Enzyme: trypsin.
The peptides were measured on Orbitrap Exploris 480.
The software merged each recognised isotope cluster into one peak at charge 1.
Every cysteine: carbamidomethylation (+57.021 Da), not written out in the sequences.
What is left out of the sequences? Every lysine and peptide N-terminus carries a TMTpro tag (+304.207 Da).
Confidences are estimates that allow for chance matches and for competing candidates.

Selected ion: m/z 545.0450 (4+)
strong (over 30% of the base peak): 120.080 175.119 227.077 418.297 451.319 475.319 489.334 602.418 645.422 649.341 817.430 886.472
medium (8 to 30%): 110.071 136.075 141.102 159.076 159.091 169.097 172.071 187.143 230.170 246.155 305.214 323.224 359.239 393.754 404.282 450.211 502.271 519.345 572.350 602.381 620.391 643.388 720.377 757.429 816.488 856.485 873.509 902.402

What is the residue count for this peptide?
A total of 19 residues.

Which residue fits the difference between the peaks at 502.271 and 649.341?
The observed gap, 147.070, agrees with the residue mass of phenylalanine (F), 147.068.

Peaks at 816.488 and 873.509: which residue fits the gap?
The match is glycine (G): gap 57.021, residue mass 57.021.

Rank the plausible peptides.
* VAAVNGGVSAETPAFNVNR [0.99]

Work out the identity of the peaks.
120.08  F immonium
175.12  y1
305.21  cleaved tag
404.28  b1
475.32  b2
502.27  y4
645.42  b4
649.34  y5
720.38  y6
816.49  b6
817.43  y7
856.49  b7-NH3
873.51  b7

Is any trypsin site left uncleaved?
No missed sites.

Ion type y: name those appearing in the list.
y1, y4, y5, y6 and y7.

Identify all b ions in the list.
b1, b2, b4, b6 and b7.

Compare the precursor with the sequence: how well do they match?
Using the theoretical m/z of 545.0463, one obtains an error of -2.4 ppm.